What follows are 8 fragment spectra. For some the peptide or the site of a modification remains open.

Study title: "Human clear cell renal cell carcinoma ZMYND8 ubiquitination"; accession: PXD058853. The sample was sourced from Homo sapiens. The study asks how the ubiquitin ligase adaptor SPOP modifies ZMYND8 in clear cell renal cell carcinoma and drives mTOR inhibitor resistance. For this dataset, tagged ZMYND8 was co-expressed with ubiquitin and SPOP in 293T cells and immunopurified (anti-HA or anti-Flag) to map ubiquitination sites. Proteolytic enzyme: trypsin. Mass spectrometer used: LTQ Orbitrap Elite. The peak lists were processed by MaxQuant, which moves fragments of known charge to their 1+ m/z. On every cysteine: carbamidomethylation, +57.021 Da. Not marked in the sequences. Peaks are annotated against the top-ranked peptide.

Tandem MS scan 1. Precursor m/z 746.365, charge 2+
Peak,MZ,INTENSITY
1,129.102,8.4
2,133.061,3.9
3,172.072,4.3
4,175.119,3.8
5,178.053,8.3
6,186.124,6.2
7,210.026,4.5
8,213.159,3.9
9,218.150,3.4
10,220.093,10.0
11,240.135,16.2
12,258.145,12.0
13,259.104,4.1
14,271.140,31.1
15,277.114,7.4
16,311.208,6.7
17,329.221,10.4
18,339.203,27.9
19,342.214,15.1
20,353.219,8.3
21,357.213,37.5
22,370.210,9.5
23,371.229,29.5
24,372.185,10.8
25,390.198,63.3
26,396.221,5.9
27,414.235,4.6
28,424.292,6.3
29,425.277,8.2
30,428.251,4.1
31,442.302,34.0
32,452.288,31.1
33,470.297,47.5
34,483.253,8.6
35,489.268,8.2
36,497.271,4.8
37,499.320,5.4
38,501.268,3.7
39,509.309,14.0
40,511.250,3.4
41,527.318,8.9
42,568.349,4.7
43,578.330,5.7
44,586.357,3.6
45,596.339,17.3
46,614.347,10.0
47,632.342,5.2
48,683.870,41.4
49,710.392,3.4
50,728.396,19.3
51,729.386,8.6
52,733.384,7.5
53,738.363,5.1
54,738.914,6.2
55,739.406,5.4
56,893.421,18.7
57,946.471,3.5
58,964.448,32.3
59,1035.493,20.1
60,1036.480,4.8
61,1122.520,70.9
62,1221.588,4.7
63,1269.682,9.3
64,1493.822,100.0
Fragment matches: y1 (175.12), y5 (632.34), y6 (733.38), y7 (893.42), y8 (964.45), y9 (1035.49), y10 (1122.52), y11 (1221.59), b3 (271.14), b4 (370.21), b6-NH3 (511.25), a2 (129.10), a4 (342.21), int VSA-H2O (240.14), int VSA (258.15), int NVSA (372.19)
Sequence: VGNVSAACTSQELR
Probability correct: 99%
Modified residues: only the fixed ones
Bonds covered: 8 of 13
Neutral mass: 1490.715 Da
Order taken from the database: V1-N3, S10-L13

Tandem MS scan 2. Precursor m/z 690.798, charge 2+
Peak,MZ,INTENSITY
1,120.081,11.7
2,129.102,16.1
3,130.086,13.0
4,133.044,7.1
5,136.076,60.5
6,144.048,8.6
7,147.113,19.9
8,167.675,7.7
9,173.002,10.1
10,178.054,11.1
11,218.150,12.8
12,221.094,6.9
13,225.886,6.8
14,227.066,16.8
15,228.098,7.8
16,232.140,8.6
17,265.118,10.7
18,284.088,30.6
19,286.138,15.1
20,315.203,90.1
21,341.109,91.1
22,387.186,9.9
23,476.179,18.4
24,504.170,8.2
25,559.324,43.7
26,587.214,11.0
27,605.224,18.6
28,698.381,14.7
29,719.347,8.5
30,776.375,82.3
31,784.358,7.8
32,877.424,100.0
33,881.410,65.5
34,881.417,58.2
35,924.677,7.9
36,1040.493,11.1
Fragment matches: y1 (147.11), y2 (218.15), y3 (315.20), y5 (559.32), y6 (719.35), y7 (776.38), y8 (877.42), y9 (1040.49), b2 (227.07), b3 (284.09), b4 (341.11), b5 (504.17), b6 (605.22), y1-H2O (129.10), y1-NH3 (130.09), b6-H2O (587.21), a5 (476.18), int GY (221.09), int YT (265.12), F immonium (120.08), C(cam) immonium (133.04), Y immonium (136.08)
Sequence: EN[-17.0265]GGYTGCPFPAK
Probability correct: 70%
Alternative assignments: something else, 30%
Neutral mass: 1379.581 Da

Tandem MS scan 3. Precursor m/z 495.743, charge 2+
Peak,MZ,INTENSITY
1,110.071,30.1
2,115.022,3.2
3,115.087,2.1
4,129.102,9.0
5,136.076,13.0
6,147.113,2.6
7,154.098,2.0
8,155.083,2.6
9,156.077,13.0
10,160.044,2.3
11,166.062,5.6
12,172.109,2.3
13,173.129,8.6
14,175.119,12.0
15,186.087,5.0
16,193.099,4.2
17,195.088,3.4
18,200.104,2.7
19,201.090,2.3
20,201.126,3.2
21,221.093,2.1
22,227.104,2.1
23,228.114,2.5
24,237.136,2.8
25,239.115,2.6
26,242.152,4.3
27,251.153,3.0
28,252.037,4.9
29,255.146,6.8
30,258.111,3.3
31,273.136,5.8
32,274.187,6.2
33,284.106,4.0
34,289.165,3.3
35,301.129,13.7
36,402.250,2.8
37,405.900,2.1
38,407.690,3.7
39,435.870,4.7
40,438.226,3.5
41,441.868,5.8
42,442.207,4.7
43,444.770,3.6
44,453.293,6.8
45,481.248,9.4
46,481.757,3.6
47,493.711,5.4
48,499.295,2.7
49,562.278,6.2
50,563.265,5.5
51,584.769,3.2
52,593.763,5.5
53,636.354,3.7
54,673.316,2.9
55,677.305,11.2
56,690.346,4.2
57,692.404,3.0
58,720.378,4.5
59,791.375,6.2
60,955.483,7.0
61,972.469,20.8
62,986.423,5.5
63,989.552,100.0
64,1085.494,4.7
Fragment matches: y1 (175.12), y2 (289.17), y3 (402.25), y4 (562.28), y5 (690.35), y6 (791.38), b2 (200.10), y4-NH3++ (273.14), y5-NH3 (673.32), a2 (172.11)
Sequence: QATQCLNR
Probability correct: 90%
Modified residues: only the fixed ones
Bonds covered: 6 of 7
Neutral mass: 989.471 Da
Order taken from the database: Q1-A2

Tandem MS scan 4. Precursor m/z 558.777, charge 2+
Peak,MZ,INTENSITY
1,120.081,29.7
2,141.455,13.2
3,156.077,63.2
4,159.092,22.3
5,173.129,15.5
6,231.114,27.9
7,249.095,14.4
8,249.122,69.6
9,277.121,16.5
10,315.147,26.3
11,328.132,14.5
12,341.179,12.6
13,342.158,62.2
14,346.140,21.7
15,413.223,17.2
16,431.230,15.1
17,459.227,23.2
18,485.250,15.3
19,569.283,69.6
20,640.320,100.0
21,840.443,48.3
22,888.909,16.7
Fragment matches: y1 (156.08), y2 (342.16), y5 (569.28), y6 (640.32), y8 (840.44), b2 (277.12), y9-H2O++ (485.25), b3-H2O (346.14), b4-H2O (459.23), a2 (249.12), F immonium (120.08), W immonium (159.09)
Sequence: EFSLAGGIWH
Probability correct: 99%
Modified residues: none
Bonds covered: 5 of 9
Neutral mass: 1115.539 Da
Order taken from the database: E1-F2, S3-L4, G6-I8

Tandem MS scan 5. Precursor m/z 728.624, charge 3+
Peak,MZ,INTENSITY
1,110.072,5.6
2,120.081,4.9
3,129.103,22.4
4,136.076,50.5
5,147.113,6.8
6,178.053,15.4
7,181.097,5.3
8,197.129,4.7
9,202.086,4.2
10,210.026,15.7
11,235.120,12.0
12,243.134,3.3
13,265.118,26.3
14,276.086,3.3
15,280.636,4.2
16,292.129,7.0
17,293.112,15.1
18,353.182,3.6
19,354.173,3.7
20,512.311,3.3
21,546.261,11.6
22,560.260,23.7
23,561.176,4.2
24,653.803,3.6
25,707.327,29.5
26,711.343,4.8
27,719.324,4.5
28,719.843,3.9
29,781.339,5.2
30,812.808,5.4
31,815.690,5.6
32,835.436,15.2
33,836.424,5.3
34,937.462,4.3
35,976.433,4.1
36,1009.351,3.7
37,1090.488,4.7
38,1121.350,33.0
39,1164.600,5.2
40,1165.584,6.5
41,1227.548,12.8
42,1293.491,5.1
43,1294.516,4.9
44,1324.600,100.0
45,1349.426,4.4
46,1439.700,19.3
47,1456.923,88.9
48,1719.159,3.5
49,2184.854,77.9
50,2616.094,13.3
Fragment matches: y4 (560.26), y4++ (280.64), y5 (707.33), y5++ (354.17), y6 (835.44), b9 (1121.35), b9++ (561.18), b11 (1349.43), b13++ (812.81), F immonium (120.08)
Sequence: CCEDGMRDN[-17.0265]PMKFPCQR
Probability correct: 35%
Alternative assignments: something else, 65%
Neutral mass: 2182.850 Da

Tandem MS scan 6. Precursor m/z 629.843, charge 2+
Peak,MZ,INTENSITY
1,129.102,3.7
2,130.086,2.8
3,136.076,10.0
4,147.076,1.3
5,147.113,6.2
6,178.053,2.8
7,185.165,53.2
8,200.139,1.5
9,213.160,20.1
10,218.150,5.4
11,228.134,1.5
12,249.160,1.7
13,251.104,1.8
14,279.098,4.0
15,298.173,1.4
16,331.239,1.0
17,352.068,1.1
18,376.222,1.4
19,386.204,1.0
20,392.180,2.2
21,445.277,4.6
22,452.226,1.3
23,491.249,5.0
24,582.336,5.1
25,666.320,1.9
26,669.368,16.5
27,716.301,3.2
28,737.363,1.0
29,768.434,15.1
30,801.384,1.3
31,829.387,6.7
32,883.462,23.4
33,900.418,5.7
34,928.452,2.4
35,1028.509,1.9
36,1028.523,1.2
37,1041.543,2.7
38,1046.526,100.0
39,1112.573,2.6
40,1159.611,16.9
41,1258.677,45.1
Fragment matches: y1 (147.11), y2 (218.15), y4 (445.28), y5 (582.34), y6 (669.37), y7 (768.43), y8 (883.46), y9 (1046.53), y10 (1159.61), b2 (213.16), b3 (376.22), b4 (491.25), b8 (928.45), b9 (1041.54), b10 (1112.57), y1-H2O (129.10), y1-NH3 (130.09), y2-H2O (200.14), y9-H2O (1028.51), a2 (185.17), p (1258.68), int NI (228.13), int YD-CO (251.10), int YD (279.10), int IYD (392.18), int SHNI (452.23), Y immonium (136.08)
Sequence: VIYDVSHNIAK
Probability correct: 99%
Modified residues: none
Bonds covered: 10 of 10
Neutral mass: 1257.671 Da
Order taken from the database: none

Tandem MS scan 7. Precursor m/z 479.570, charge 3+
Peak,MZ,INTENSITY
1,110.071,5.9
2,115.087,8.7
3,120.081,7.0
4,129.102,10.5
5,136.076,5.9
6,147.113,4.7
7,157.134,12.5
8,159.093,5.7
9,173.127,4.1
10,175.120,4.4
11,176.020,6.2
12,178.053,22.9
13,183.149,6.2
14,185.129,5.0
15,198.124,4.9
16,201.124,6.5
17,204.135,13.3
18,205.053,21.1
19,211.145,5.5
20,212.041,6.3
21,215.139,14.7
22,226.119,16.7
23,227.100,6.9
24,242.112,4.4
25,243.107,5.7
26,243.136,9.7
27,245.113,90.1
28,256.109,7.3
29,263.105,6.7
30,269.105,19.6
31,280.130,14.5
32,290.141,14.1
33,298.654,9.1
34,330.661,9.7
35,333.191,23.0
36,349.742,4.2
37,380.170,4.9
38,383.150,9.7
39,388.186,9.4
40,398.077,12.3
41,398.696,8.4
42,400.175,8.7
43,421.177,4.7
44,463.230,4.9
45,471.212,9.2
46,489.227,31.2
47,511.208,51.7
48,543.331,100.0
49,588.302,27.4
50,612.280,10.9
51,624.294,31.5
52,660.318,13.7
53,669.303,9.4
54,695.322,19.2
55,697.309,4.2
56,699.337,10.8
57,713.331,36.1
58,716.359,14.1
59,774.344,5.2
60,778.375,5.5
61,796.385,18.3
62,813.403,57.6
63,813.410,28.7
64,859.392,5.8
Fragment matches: y1 (147.11), y2 (204.14), y4 (388.19), y5 (489.23), y6 (588.30), y7 (716.36), y8 (813.41), b2 (269.11), b3 (383.15), b4 (511.21), b4++ (256.11), b5 (624.29), y1-H2O (129.10), y5-H2O (471.21), y7-NH3 (699.34), y8-NH3 (796.39), y8-NH3++ (398.70), int HNQ (380.17), H immonium (110.07)
Sequence: MHNQIPQVTSD[-18.0106]GK
Probability correct: 45%
Alternative assignments: MHNQIPQVTS[-18.0106]DGK, 30%; MHNQIPQVT[-18.0106]SDGK, 10%
The doubt is over which residue is modified.
Neutral mass: 1435.688 Da

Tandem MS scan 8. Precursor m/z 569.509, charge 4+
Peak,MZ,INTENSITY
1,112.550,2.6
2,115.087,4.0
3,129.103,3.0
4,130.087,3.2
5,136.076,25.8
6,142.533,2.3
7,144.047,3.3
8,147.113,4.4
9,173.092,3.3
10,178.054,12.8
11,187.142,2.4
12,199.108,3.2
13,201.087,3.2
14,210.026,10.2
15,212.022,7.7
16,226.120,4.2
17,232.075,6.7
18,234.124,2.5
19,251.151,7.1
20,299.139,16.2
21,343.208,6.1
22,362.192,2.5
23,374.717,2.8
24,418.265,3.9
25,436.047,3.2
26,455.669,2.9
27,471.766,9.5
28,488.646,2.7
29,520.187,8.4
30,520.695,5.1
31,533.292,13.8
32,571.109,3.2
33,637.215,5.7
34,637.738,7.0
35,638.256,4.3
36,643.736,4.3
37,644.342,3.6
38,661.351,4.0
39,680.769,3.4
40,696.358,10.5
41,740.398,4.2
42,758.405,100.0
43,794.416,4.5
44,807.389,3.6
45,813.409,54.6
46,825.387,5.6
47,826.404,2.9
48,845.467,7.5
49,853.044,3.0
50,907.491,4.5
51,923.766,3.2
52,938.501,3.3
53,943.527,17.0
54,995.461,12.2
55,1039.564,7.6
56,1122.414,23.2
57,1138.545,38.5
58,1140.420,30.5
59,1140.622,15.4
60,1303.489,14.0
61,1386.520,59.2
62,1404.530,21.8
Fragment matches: y1 (147.11), y4 (418.27), y5 (533.29), y6 (661.35), y7 (758.41), b2 (251.15), b7++ (455.67), b8++ (520.19), b9 (1140.42), b10 (1303.49), b11 (1404.53), y1-H2O (129.10), y1-NH3 (130.09), y7-H2O (740.40), b9-H2O (1122.41), b11-H2O (1386.52), int PQ (226.12), Y immonium (136.08)
Sequence: LHCSHCDETYTLPQN[+0.9840]GTIK
Probability correct: 98%
Modified residues: deamidation on N15
Bonds covered: 11 of 18
Neutral mass: 2274.007 Da
Order taken from the database: L1-H2, C3-D7, G16-I18